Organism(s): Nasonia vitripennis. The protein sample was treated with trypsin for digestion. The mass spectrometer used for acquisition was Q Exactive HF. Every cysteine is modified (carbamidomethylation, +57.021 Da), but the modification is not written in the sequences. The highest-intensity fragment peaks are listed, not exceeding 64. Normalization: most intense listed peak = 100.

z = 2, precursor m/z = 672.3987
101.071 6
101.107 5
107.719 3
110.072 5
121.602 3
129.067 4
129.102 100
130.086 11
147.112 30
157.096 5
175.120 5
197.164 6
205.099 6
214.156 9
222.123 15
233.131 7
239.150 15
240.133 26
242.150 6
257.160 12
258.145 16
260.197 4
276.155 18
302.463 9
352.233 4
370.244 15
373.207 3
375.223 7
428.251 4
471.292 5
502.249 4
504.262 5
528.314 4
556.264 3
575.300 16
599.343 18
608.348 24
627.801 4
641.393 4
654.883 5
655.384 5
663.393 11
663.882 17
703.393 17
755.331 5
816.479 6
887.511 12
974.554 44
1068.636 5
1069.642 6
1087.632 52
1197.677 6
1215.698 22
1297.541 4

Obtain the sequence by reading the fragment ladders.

Since the precursor at m/z 672.3987 has charge 2+, its neutral mass is 1342.783 Da.

y ladder as read from the C-terminus, with water plus a proton (19.018) as the base:
y1 147.112: +128.094 = K
y2 276.155: +129.043 = E
y3 375.223: +99.068 = V
y4 504.262: +129.039 = E
y5 575.300: +71.038 = A
y6 703.393: +128.093 = K
y7 816.479: +113.086 = L/I
y8 887.511: +71.032 = A
y9 974.554: +87.043 = S
y10 1087.632: +113.078 = L/I
y11 1215.698: +128.066 = Q
Step from the last y ion to MH+: 128.09 = K

b series read N-terminus first; origin at a proton (1.007):
b2 257.160: +256.153 = a gap consistent with K + Q
b3 370.244: +113.084 = L/I
b5 528.314: +158.070 = a gap consistent with A + S, or G + T
b6 641.393: +113.079 = L/I
b(n) 1068.636: +427.243 = a gap (residues unknown)
b(n) 1197.677: +129.041 = E
Taking water and the last b ion from MH+ leaves 128.10 = K

This spectrum was matched to KQISALKAEVEK, which has a computed mass of 1342.782 Da. Caveat: nothing in these steps tells L from I.

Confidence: high
Annotation: 101.071 [immonium Q]; 101.107 [a1]; 129.102 [y1-H2O]; 130.086 [y1-NH3]; 147.112 [y1]; 214.156 [internal-QI-CO]; 239.150 [b2-H2O]; 240.133 [b2-NH3]; 242.150 [internal-QI]; 257.160 [b2]; 258.145 [y2-H2O]; 276.155 [y2]; 352.233 [b3-H2O]; 370.244 [b3]; 375.223 [y3]; 428.251 [internal-KAEV]; 504.262 [y4]; 528.314 [b5]; 575.300 [y5]; 599.343 [b11^2+]; 608.348 [y11^2+]; 641.393 [b6]; 663.393 [precursor-H2O^2+]; 663.882 [precursor-NH3^2+]; 703.393 [y6]; 816.479 [y7]; 887.511 [y8]; 974.554 [y9]; 1068.636 [b10]; 1069.642 [b10 isotope]; 1087.632 [y10]; 1197.677 [b11]; 1215.698 [y11]